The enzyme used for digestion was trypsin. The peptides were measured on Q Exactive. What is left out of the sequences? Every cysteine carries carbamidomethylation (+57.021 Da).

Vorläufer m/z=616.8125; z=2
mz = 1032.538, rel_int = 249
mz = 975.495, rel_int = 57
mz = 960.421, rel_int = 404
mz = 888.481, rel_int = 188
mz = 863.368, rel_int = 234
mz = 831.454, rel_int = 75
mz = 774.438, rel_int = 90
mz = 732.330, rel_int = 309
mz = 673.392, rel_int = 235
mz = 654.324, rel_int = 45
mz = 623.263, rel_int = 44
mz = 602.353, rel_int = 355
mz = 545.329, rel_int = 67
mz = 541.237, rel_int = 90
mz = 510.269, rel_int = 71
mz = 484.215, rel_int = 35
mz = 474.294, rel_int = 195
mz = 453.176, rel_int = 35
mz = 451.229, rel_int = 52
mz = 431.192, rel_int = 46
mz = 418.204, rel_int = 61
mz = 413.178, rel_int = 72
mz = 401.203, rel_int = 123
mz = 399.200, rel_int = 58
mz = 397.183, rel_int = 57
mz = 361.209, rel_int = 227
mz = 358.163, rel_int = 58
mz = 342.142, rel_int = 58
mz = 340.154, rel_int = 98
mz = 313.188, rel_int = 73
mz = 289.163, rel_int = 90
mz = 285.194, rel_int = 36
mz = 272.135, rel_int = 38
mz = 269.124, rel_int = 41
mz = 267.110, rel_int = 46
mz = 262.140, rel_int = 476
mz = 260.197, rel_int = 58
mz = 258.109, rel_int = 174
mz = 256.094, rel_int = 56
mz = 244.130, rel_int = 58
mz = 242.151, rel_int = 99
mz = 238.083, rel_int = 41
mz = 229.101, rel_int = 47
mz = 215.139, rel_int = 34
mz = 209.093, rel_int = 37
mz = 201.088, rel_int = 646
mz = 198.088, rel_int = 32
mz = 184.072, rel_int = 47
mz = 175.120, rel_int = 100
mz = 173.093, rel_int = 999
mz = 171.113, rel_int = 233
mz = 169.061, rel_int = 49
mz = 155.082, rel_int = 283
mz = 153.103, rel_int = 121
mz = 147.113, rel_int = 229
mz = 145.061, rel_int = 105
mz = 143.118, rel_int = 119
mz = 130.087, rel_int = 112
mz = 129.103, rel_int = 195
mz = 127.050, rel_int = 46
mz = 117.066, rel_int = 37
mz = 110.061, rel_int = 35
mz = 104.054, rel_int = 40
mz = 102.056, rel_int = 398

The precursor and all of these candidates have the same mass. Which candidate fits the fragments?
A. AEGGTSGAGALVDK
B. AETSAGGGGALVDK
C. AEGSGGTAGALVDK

AEGSGGTAGALVDK, listed as C.

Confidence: very high, 99%
Explained peaks: 147.113 is y1, 262.140 is y2, 361.209 is y3, 474.294 is y4, 545.329 is y5, 602.353 is y6, 673.392 is y7, 774.438 is y8, 831.454 is y9, 888.481 is y10, 1032.538 is y12, 201.088 is b2, 258.109 is b3, 129.103 is y1-H2O, 130.087 is y1-NH3, 244.130 is y2-H2O, 173.093 is a2, 117.066 is int. GS-CO, 127.050 is int. GS-H2O, 145.061 is int. GS, 242.151 is int. GAL, 313.188 is int. AGAL, 102.056 is immonium E